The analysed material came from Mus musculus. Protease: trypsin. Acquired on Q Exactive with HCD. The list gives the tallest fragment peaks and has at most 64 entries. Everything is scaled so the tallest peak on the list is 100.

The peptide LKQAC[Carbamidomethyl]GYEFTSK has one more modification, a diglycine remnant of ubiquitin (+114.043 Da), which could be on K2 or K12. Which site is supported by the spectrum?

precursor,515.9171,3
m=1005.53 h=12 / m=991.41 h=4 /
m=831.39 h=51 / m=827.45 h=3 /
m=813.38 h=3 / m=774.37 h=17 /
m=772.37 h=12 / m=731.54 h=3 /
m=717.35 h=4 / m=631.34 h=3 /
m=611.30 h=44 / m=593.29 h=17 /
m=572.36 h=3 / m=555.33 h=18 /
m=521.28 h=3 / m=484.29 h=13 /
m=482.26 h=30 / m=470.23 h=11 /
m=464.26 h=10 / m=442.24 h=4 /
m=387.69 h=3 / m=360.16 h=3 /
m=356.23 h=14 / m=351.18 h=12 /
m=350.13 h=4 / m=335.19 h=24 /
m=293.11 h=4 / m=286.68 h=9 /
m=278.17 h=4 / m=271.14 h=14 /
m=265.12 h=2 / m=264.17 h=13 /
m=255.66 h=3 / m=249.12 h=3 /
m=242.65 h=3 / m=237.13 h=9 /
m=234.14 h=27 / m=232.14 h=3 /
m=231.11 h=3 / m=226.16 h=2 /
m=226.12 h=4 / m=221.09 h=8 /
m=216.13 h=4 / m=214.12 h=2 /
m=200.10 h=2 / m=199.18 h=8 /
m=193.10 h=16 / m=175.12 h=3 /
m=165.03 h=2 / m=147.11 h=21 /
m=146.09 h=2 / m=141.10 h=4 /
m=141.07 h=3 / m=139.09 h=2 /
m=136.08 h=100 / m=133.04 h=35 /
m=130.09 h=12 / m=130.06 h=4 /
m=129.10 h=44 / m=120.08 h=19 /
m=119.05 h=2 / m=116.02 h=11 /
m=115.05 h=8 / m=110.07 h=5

The peptide is LK[GG]QAC[Carbamidomethyl]GYEFTSK; the site is K2. Compatible with y4 at 482.26, y5 at 611.30 and y7 at 831.39: K2. Not compatible: K12.

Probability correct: 99%
Assignments:
- 120.08: imm(F)
- 129.10: y1-H2O
- 130.09: y1-NH3
- 133.04: imm(C(cam))
- 136.08: imm(Y)
- 147.11: y1
- 193.10: int GY-CO
- 200.10: int QA
- 216.13: y2-H2O
- 221.09: int GY
- 231.11: int FT-H2O
- 234.14: y2
- 242.65: b3^2
- 249.12: int FT
- 265.12: int YE-CO
- 278.17: b4^2
- 293.11: int YE
- 335.19: y3
- 350.13: int GYE
- 356.23: b2
- 387.69: y6^2
- 442.24: int K[GG]QA
- 482.26: y4
- 484.29: b3
- 555.33: b4
- 593.29: y5-H2O
- 611.30: y5
- 772.37: b6
- 774.37: y6
- 813.38: y7-H2O
- 831.39: y7
- 991.41: y8